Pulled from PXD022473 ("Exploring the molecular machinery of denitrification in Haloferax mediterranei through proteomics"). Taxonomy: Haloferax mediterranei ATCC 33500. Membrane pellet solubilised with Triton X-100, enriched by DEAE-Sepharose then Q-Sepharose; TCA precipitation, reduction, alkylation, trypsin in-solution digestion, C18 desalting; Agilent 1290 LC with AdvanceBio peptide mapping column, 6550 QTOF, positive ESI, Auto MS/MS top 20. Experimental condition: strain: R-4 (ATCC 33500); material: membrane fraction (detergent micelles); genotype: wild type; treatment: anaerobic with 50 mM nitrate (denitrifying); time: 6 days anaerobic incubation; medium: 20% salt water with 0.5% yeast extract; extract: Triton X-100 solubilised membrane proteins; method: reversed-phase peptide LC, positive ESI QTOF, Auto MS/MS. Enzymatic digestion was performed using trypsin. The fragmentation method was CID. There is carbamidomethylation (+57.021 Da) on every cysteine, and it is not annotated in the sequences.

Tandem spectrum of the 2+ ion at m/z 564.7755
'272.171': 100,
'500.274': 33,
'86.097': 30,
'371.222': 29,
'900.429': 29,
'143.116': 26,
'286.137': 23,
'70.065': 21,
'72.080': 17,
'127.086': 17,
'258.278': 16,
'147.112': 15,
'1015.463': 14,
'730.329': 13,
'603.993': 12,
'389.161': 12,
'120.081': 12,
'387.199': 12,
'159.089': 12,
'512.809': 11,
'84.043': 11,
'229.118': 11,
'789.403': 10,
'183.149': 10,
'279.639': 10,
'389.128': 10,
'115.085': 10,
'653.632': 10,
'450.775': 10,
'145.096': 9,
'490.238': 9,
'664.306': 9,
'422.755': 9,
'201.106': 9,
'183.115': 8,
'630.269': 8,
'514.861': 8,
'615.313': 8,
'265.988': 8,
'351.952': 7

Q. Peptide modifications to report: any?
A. Nope.

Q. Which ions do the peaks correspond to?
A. P immonium (70.065) | L/I immonium (86.097) | b2 (229.118) | y2 (272.171) | b3 (286.137) | y3 (387.199) | y4 (500.274) | y5 (615.313) | y6 (730.329) | y8 (900.429) | y9 (1015.463)

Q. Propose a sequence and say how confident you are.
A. LDGIDDIDPR - probable, 90%

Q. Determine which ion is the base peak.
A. The ion y2 gives the peak at m/z 272.171; it corresponds to the last 2 residues (PR), charge 1+.